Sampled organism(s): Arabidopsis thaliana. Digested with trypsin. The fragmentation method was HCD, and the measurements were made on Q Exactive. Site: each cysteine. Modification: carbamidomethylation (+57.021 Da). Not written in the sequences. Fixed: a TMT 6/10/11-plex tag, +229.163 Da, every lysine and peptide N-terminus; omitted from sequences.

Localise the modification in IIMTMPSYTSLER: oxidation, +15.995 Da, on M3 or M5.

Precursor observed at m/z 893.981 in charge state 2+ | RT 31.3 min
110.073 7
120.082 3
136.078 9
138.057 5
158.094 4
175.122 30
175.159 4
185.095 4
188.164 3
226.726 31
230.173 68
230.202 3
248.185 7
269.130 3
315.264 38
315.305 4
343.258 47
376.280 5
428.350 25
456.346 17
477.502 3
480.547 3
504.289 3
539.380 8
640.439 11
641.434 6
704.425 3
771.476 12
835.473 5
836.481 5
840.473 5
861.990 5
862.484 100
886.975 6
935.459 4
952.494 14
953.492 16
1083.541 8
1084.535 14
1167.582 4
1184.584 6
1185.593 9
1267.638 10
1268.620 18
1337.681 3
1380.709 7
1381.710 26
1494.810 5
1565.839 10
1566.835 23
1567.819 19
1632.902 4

site: M3 | peptide: IIM(ox)TMPSYTSLER. The evidence from b4 at 704.425, y9 at 1083.541 and y10 at 1184.584 fits M3 and not M5.

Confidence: near certain
Fragment matches:
230.17	cleaved tag
343.26	b1
315.26	a1
175.12	y1
428.35	a2
456.35	b2
953.49	y8 isotope
952.49	y8
771.48	b5-CH4SO
640.44	b4-CH4SO
1267.64	y11-CH4SO
136.08	Imm-Y
1083.54	y9
539.38	b3-CH4SO
1380.71	y12-CH4SO
1184.58	y10
641.43	b4-CH4SO isotope
836.48	b5 isotope
835.47	b5
861.99	prec-CH4SO²⁺
935.46	y8-NH3
1167.58	y10-NH3
158.09	y1-NH3
704.43	b4
504.29	y4